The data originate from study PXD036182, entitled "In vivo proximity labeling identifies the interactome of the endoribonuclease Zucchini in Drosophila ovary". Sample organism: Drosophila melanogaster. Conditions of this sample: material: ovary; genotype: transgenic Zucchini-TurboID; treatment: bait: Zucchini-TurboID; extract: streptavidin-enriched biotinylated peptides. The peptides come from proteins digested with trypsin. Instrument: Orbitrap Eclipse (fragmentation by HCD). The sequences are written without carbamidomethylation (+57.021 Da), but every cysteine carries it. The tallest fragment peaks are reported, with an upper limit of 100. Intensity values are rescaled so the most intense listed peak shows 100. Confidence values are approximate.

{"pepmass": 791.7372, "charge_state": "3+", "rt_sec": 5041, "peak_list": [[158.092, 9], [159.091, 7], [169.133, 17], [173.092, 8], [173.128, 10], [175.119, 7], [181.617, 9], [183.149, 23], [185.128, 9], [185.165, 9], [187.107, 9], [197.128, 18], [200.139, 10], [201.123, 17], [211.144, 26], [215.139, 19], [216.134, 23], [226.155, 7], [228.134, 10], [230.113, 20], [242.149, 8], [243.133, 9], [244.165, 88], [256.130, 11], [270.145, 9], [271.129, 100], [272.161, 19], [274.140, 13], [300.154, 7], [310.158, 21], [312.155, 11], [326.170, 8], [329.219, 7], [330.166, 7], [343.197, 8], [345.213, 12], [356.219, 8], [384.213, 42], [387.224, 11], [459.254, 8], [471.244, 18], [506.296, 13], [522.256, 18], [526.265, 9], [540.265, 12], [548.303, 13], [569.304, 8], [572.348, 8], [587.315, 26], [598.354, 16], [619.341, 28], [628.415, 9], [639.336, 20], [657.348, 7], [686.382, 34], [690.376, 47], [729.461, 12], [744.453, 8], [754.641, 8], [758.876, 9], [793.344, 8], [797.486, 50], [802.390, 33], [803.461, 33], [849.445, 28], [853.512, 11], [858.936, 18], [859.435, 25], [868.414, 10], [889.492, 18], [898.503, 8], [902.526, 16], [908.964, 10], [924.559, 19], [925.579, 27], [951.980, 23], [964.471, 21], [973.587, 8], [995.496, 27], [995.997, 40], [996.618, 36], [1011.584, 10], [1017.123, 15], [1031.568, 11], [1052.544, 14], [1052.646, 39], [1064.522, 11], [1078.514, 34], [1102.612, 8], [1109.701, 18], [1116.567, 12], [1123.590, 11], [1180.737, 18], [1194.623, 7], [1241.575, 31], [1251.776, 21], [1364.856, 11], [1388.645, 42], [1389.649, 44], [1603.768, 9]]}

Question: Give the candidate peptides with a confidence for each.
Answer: (ac)-VELSSVISKFYNDYVQNTPK
Estimated probability: 0.99

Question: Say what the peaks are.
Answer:
* 226.155 = y(2)-H2O
* 243.133 = a(2)
* 244.165 = y(2)
* 256.130 = internal-SSV-H2O
* 271.129 = b(2)
* 274.140 = internal-SSV
* 312.155 = internal-ELS-H2O
* 329.219 = internal-ISK
* 330.166 = internal-ELS
* 345.213 = y(3)
* 356.219 = a(3)
* 384.213 = b(3)
* 387.224 = internal-LSSV
* 459.254 = y(4)
* 471.244 = b(4)
* 526.265 = internal-SKFY
* 540.265 = b(5)-H2O
* 569.304 = y(5)-H2O
* 587.315 = y(5)
* 639.336 = b(6)-H2O
* 657.348 = b(6)
* 686.382 = y(6)
* 758.876 = y(12)(2+)
* 802.390 = y(13)(2+)
* 849.445 = y(7)
* 858.936 = y(14)(2+)
* 859.435 = y(14)(2+) iso1
* 951.980 = y(16)(2+)
* 964.471 = y(8)
* 995.496 = y(17)(2+)
* 995.997 = y(17)(2+) iso1
* 1078.514 = y(9)
* 1116.567 = y(19)(2+)
* 1241.575 = y(10)
* 1388.645 = y(11)
* 1389.649 = y(11) iso1
* 1603.768 = y(13)
Another precursor seems to contribute: LPVEELCQEVKNFDAAIVRSDTKITAEVLAAGSGSLK, 5+, precursor 792.62. Ions: b(2) 211.144, y(6) 548.303, y(7) 619.341, y(8) 690.376, y(9) 803.461, y(10) 902.526, y(11) 1031.568, y(12) 1102.612